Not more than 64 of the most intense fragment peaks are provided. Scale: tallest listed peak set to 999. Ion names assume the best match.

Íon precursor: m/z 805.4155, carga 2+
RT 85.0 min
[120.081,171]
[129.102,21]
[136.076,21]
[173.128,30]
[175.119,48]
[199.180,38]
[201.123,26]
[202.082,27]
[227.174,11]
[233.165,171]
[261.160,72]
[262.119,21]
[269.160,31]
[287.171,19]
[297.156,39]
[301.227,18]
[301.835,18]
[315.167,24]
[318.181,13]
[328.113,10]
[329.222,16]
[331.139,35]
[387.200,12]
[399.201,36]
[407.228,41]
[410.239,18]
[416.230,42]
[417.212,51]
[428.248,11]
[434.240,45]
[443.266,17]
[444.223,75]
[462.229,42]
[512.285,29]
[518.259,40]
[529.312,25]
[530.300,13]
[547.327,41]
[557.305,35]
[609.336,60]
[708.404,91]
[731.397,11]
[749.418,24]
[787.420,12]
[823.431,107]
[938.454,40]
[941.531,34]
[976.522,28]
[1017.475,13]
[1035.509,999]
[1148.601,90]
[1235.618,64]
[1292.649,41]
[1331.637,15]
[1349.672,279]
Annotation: 175.119 y1; 609.336 y5; 708.404 y6; 823.431 y7; 938.454 y8; 1035.509 y9; 518.259 y9^2; 1148.601 y10; 1292.649 y12; 1349.672 y13; 261.160 b2; 318.181 b3; 444.223 b5-18; 557.305 b6-18; 233.165 a2; 173.128 internal SL-28; 201.123 internal SL; 202.082 internal GGS; 262.119 internal FGG; 315.167 internal GGSL; 328.113 internal PDD; 120.081 imm(F)
Hits:
  LFGGSLPDDVFSSLR (very strong)
PTMs: none
Formula: C73H112N18O23
Mass error: +1.0 ppm
Cleavages seen: 9 of 14
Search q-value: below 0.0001
Organism: Sordaria macrospora

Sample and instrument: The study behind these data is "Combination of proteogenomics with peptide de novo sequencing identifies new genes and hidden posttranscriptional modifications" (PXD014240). The origin of the sample is Sordaria macrospora. Digestion protease: trypsin.